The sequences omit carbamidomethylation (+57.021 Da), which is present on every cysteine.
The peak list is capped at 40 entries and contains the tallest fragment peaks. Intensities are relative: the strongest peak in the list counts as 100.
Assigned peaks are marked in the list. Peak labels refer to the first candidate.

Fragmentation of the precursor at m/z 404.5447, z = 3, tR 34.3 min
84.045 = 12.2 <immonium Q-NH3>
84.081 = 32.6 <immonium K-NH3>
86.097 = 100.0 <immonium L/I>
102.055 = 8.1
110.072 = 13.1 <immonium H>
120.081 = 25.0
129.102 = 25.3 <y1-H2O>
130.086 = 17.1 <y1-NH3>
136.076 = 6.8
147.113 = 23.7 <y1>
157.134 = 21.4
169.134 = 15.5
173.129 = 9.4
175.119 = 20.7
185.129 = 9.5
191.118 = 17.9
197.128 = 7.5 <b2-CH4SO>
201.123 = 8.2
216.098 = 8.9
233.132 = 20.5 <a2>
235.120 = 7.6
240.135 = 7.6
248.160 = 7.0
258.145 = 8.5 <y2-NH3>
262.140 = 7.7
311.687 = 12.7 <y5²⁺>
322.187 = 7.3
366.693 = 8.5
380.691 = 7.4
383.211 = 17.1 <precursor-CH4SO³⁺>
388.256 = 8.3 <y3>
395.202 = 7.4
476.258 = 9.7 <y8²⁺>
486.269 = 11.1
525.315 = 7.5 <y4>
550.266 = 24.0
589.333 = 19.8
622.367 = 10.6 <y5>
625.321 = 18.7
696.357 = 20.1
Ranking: {"M[+15.9949]ITNNPHLQK": "99%"}
Mods: oxidation on M1; Theoretical neutral mass: 1210.6128 Da; Mass error: -0.5 ppm; Share of listed intensity explained: 52%; Bond coverage: 5 of 9; From protein: Metabotropic glycine receptor (Gpr158, Q8C419); Protein positions: 733-742; Measured neutral mass: 1210.612 Da; Stretches of unproven order: M1-I2, T3-N5, L8-Q9

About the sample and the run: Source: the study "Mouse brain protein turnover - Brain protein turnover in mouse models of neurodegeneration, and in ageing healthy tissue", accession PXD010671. The sample is from Mus musculus. The study combines metabolic labelling of live mice with heavy lysine (K6) and proteomic profiling to measure protein turnover and abundance in brain and spinal cord. Mouse models of neurodegeneration (TgCRND8, App NL-F knockin, SOD1-G93A) at presymptomatic and symptomatic ages are compared with age-matched wild-type mice, and ageing wild-type mice are also compared. Mice fed 13C6-lysine diet for 6-8 days; tissue fractionated, proteins detergent-extracted, SDS-PAGE, 16 gel slices in-gel trypsin digested; nanoLC C18 120 min gradient, Q Exactive Plus DDA HCD; SILAM turnover and label-free quantification in MaxQuant. Experimental condition: medium: heavy lysine (13C6-lysine) diet. The proteins underwent trypsin digestion. The peptide ions were fragmented by HCD.